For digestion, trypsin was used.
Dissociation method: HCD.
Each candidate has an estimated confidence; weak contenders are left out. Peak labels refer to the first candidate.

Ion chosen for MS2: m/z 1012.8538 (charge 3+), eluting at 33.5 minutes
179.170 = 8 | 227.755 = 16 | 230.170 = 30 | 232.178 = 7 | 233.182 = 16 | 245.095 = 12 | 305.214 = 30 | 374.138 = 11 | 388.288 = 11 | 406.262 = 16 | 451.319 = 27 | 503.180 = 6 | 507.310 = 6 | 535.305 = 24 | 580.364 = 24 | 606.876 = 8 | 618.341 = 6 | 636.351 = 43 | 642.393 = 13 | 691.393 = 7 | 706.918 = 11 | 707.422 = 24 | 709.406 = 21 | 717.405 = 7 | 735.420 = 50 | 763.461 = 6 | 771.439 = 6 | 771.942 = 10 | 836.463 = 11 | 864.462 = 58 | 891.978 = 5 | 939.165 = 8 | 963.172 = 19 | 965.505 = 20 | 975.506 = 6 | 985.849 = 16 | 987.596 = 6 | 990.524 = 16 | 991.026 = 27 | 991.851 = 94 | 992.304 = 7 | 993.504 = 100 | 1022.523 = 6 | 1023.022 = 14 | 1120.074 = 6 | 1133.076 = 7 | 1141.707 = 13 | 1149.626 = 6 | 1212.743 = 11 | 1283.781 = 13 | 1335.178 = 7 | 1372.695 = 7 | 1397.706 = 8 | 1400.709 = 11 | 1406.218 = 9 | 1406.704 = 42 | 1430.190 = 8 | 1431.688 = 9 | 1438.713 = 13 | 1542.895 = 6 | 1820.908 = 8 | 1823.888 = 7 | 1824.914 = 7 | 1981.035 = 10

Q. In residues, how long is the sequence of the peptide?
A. It has 18 residues.

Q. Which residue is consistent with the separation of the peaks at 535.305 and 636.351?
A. Observed 101.046, residue mass 101.048, matched to threonine (T).

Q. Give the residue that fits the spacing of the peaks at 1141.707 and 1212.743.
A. Spacing 71.036 -> alanine (A), residue mass 71.037.

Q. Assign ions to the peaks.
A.
ion	m/z
y1 +K[TMTpro]	451.319
y2 +E	580.364
y3 +E	709.406
y4 +K[TMTpro]	1141.707
y5 +A	1212.743
y5²⁺	606.876
y6 +A	1283.781
y6²⁺	642.393
y7²⁺ +E	706.918
y8²⁺ +E	771.439
y12²⁺	1022.523
b1 +[TMTpro]-T	406.262
b2 +E	535.305
b3 +T	636.351
b4 +V	735.420
b5 +E	864.462
b6 +E	993.504
y3-H2O	691.393
y12-CH4SO²⁺	990.524
b3-H2O	618.341
b4-H2O	717.405
b10-CH4SO	1431.688
a2	507.310
a4	707.422
a5	836.463
a6	965.505
int. PM[Oxidation]	245.095
int. EPM[Oxidation]	374.138
int. EEPM[Oxidation]	503.180
intact tag	305.214
y8²⁺ M+1	771.942
y12-CH4SO²⁺ M+1	991.026
y12²⁺ M+1	1023.022

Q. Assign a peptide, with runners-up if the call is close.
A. [TMTpro]-TETVEEPM[Oxidation]EEEEAAK[TMTpro]EEK[TMTpro] 0.99

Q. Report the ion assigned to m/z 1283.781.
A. m/z 1283.781, ion y6, the last 6 residues (AAKEEK), charge 1+.

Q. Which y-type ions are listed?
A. y1, y2, y3, y4, y5, y6, y7, y8 and y12.

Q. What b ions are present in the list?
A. b1, b2, b3, b4, b5 and b6.